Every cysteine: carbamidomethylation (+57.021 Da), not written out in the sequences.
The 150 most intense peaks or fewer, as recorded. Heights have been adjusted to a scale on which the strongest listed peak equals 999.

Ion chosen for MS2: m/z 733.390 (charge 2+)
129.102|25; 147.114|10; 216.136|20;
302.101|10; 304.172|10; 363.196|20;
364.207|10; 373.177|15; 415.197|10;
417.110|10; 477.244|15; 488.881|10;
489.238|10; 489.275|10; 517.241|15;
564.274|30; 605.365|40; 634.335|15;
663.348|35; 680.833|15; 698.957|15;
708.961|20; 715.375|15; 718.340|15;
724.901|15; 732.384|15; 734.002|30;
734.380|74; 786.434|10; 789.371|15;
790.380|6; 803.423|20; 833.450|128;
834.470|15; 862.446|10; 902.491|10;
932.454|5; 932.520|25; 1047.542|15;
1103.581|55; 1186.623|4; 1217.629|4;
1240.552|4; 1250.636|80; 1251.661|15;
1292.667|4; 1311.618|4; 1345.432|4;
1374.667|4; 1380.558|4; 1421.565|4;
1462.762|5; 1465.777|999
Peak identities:
216.136,b2
363.196,b3
373.177,y4-17
477.244,y5
517.241,b5-17
564.274,y6
663.348,y7
715.375,b7-17
833.450,y9
932.520,y10
1103.581,y12
1186.623,b13-18
1250.636,y13
1465.777,precursor
Assignment: SKFGNVVAVSSGASR
How sure: very high
Competing matches: none
Mods: none | Formula: C62H104N20O21 | Calculated mass: 1464.7685 Da | Bonds covered: 7 of 14 | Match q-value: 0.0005

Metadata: Experimental condition: organism: Schwanniomyces etchellsii; strain: CECT 11406; material: yeast cells. The peptides come from proteins digested with trypsin. Instrument of acquisition: TripleTOF 6600+.